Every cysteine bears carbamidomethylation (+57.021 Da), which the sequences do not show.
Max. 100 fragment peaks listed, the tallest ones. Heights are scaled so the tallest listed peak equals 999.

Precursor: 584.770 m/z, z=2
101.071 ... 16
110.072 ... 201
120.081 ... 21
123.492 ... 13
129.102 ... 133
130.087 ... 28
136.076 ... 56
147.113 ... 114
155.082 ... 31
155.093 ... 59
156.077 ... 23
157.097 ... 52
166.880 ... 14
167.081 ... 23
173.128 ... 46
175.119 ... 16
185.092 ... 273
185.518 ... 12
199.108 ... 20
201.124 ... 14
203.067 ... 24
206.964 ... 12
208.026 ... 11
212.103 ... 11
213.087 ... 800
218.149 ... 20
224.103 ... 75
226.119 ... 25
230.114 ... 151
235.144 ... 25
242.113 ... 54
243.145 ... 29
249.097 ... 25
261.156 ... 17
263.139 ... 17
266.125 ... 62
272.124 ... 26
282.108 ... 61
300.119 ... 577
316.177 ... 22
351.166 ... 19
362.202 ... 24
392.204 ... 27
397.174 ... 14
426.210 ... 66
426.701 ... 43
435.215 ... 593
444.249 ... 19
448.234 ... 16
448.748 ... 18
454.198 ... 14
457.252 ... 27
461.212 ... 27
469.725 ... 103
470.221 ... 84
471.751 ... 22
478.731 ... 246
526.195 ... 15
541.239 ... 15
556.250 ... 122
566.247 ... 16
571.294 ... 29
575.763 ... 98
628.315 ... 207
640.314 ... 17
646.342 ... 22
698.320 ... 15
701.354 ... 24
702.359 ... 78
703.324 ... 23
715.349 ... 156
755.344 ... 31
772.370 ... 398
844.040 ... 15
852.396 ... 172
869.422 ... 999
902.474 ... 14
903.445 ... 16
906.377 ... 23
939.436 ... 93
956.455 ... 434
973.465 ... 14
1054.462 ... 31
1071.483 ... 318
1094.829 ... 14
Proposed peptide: PDSPGSGNARPN
Probability correct: 0.99
Monoisotopic mass: 1167.5269 Da | Protein match: Fibrinogen alpha chain (FGA, P02671) | Organism: Homo sapiens | Neutral mass: 1167.525 Da
Assignments: y9+ = 869.422; b2+ = 213.087; y9++ = 435.215; b3+ = 300.119; y10+ = 956.455; y8+ = 772.370; y11+ = 1071.483; a2+ = 185.092; y10++ = 478.731; y6+ = 628.315; y9-NH3+ = 852.396; y7+ = 715.349; y2+ = 230.114; y10-H2O++ = 469.725; precursor-H2O++ = 575.763; b10+ = 939.436; b10++ = 470.221; int(SPG-H2O) = 224.103; y9-H2O++ = 426.210; b3-H2O+ = 282.108; int(SPG) = 242.113; y9-NH3++ = 426.701; int(PG) = 155.082; y8-NH3+ = 755.344; y11-NH3+ = 1054.462; y5+ = 571.294; y4+ = 457.252; b10-H2O++ = 461.212; a3+ = 272.124; int(DS) = 203.067; y7-NH3+ = 698.320; b5+ = 454.198; b4+ = 397.174; y2-H2O+ = 212.103

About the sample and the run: The sample comes from Homo sapiens. Experimental condition: material: blood plasma; clinical group: obesity; extract: undepleted plasma digest. For these spectra the fragmentation method was HCD.